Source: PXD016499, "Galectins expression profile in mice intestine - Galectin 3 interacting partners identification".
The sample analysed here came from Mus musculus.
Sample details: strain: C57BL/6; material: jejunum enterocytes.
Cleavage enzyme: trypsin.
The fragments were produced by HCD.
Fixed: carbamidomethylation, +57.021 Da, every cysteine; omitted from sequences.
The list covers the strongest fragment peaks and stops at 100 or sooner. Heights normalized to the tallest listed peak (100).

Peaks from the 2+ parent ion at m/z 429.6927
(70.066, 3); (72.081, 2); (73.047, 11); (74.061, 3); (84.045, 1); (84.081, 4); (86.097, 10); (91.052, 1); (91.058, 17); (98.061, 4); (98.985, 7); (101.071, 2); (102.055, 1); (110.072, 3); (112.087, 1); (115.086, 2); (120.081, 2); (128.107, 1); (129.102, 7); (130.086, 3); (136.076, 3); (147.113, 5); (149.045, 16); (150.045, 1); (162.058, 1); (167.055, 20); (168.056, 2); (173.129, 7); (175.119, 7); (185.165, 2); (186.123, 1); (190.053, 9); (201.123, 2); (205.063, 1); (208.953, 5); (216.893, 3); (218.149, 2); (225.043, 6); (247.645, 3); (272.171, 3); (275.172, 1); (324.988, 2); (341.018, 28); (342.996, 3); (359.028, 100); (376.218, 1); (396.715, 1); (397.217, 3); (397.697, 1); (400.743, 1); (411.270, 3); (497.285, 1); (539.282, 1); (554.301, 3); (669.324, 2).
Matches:
1) [Acetyl]-M[Oxidation]DGPQPR 90%
Modifications: acetylation on the N-terminus and oxidation on M1 | Calculated mass: 857.3702 Da | Bonds covered: 5 of 6 | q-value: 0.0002 | Organism: Mus musculus
Peaks accounted for: Imm-P 70.07; Imm-Q-NH3 84.05; Imm-Q 101.07; Imm-R-NH3 112.09; a1 162.06; y1 175.12; b1 190.05; y2 272.17; y4 497.29; y5 554.30; y6 669.32